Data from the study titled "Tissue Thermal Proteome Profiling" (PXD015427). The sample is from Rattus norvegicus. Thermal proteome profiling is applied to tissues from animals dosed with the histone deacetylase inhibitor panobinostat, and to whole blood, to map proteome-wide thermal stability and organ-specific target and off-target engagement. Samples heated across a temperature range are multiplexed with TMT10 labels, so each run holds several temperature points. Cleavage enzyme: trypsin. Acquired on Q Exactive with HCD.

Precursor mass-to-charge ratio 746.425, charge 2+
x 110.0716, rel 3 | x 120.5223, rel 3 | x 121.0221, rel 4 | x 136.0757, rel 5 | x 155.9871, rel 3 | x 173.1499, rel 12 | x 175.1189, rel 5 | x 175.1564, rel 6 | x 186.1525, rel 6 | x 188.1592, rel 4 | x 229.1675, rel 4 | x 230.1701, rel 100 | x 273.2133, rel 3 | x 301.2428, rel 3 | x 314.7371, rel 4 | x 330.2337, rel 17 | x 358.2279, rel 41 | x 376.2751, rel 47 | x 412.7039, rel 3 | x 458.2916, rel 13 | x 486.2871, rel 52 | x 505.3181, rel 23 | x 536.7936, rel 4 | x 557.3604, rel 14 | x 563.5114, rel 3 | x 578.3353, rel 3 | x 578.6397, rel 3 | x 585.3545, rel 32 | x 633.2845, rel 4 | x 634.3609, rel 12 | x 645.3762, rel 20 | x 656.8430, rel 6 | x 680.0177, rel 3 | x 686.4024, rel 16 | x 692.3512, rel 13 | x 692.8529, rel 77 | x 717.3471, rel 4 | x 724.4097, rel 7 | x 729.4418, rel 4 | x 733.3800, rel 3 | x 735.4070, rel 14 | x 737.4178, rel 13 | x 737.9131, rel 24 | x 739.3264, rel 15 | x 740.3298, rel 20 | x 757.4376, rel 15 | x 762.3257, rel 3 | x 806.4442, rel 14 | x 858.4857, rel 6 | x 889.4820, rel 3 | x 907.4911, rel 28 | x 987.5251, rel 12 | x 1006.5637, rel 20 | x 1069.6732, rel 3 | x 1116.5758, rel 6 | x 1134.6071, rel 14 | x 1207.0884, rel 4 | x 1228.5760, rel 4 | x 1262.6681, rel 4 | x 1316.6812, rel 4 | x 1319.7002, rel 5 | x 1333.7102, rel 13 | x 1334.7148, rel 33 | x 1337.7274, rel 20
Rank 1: [TMT6plex]-QQVTATEEK[TMT6plex], 0.99
Modifications: a TMT 6/10/11-plex tag on the N-terminus and a TMT 6/10/11-plex tag on K9
Explained intensity: 59%
Observed mass: 1490.835 Da
Peak labels: y1 376.2751, y2 505.3181, y3 634.3609, y4 735.4070, y5 806.4442, y6 907.4911, y7 1006.5637, b1 358.2279, b2 486.2871, b3 585.3545, b4 686.4024, b5 757.4376, b6 858.4857, b7 987.5251, b8 1116.5758, y6-H2O 889.4820, a1 330.2337, a2 458.2916, a3 557.3604, a5 729.4418, parent-H2O^2+ 737.4178, parent-NH3^2+ 737.9131, whole tag 230.1701